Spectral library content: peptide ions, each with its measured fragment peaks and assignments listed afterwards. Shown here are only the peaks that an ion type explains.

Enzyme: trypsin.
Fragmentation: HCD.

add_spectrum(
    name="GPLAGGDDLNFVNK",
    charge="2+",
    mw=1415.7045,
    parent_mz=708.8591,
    mz=[147.1123,155.0816,183.1494,211.1440,240.1706,242.1496,243.1461,244.1292,250.1551,261.1556,262.1192,268.1657,282.1805,311.2084,339.2038,360.2256,361.1882,368.2309,396.2258,458.1918,490.2337,507.2933,604.3119,621.3373,665.2899,734.4241,849.4490,964.4726,1021.4945,1040.4796,1061.4875,1078.5155,1149.5526,1262.6431],
    intensity=[8,100,12,3,25,3,2,4,13,29,3,55,4,21,18,13,2,7,2,4,2,24,2,11,3,11,13,8,18,3,4,78,57,13],
    ann=["y1","b2","internal-PL-CO","internal-PL","a3","internal-LAG","y2-H2O","y2-NH3","b3-H2O","y2","internal-NF","b3","internal-PLA","a4","b4","y3","internal-NFV","a5","b5","internal-DDLN","internal-DLNF","y4","y5-NH3","y5","b8-H2O","y6","y7","y8","y9","b11-NH3","y10-NH3","y10","y11","y12"]
)
Confidence: firm